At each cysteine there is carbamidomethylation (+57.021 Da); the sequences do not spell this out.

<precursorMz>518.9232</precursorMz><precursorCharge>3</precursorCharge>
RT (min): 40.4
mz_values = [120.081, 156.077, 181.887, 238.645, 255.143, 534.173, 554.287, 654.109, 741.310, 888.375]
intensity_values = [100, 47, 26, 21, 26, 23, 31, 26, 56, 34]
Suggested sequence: DRPEQDFLGIEVH
Estimated probability: 90%
Monoisotopic mass: 1553.7474 Da
Error: +0.2 ppm
Matched intensity: 75%
Observed mass: 1553.748 Da
Residues the ladder does not order: D1-D6, G9-E11
Interpreted peaks: y1+ at 156.08 | y2+ at 255.14 | y5+ at 554.29 | b6+ at 741.31 | b7+ at 888.38 | F immonium at 120.08

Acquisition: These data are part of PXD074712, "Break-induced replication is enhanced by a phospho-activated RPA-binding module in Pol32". Organisms in this study: Escherichia coli and Saccharomyces cerevisiae. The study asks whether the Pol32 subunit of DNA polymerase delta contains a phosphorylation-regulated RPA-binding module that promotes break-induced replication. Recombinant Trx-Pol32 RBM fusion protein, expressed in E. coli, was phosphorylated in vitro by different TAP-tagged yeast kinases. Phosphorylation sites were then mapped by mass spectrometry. Experimental condition: material: recombinant Trx-Pol32 RBM (aa 248-264) fusion protein expressed in E. coli; treatment: in vitro kinase reaction with TAP-tagged Rim11. Digestion enzyme: trypsin. Instrument: Orbitrap Exploris 480, HCD.